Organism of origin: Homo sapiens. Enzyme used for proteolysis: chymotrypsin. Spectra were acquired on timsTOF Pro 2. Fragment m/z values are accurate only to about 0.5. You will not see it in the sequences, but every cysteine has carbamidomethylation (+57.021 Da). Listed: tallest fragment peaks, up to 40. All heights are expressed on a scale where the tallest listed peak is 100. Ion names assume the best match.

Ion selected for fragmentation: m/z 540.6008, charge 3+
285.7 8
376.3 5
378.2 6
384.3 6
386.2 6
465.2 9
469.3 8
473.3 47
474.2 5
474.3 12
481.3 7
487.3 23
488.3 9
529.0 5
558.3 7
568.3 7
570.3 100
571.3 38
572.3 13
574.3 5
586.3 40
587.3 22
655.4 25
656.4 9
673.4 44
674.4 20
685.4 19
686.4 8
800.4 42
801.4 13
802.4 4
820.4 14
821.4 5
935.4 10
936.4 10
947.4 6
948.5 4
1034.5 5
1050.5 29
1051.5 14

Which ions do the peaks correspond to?
y4 376.3 | y5 473.3 | y6 570.3 | y6++ 285.7 | y7 685.4 | y8 800.4 | y9 947.4 | y10 1034.5 | b4 386.2 | b5 487.3 | b6 586.3 | b7 673.4 | b8 820.4 | b9 935.4 | b10 1050.5 | b11++ 574.3 | y9-H2O++ 465.2 | b5-H2O 469.3 | b6-H2O 568.3 | b7-H2O 655.4 | b5 isotope 488.3 | y6 isotope 571.3 | b7 isotope 674.4 | y7 isotope 686.4 | y8 isotope 801.4 | b8 isotope 821.4 | y9 isotope 948.5 | b10 isotope 1051.5

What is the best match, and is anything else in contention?
KGEATVSFDDPPSAKA
Assignment confidence: very high